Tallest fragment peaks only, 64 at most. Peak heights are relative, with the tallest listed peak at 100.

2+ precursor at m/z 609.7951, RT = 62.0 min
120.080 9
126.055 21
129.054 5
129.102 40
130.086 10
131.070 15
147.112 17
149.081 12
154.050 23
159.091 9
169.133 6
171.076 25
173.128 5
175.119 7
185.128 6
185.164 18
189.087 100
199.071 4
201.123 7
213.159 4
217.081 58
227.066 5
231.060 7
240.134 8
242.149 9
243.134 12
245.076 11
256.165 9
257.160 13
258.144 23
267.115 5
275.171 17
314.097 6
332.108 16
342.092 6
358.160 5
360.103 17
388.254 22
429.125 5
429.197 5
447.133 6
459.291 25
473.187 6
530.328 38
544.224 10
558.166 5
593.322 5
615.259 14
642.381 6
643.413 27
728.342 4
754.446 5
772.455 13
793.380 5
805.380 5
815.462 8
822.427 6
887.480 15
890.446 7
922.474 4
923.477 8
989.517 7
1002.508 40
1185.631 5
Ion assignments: 129.102 [y1-H2O], 130.086 [y1-NH3], 147.112 [y1], 185.128 [LA internal], 189.087 [a2], 199.071 [b2-H2O], 217.081 [b2], 227.066 [ED-H2O internal], 231.060 [DD internal], 242.149 [LQ internal], 243.134 [EL internal], 245.076 [ED internal], 256.165 [LAA internal], 257.160 [y2-H2O], 258.144 [y2-NH3], 275.171 [y2], 314.097 [b3-H2O], 332.108 [b3], 342.092 [EDD-H2O internal], 358.160 [DEL internal], 360.103 [EDD internal], 388.254 [y3], 429.125 [b4-H2O], 429.197 [DELA internal], 447.133 [b4], 459.291 [y4], 473.187 [DDEL internal], 530.328 [y5], 558.166 [b5-H2O], 643.413 [y6], 754.446 [y7-H2O], 772.455 [y7], 887.480 [y8], 1002.508 [y9]
Top candidate: SEDDELAALQK - very high
PTMs: none; Chemical formula: C50H83N13O22; Mass error: -1.6 ppm; Protein: Uncharacterized protein (AXG93_3271s1390, A0A176VQR5); Precursor neutral mass: 1217.576 Da

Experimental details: Sample: Marchantia polymorpha. Cleaved with trypsin. MS2 spectra: HCD, acquired on Orbitrap Exploris 480.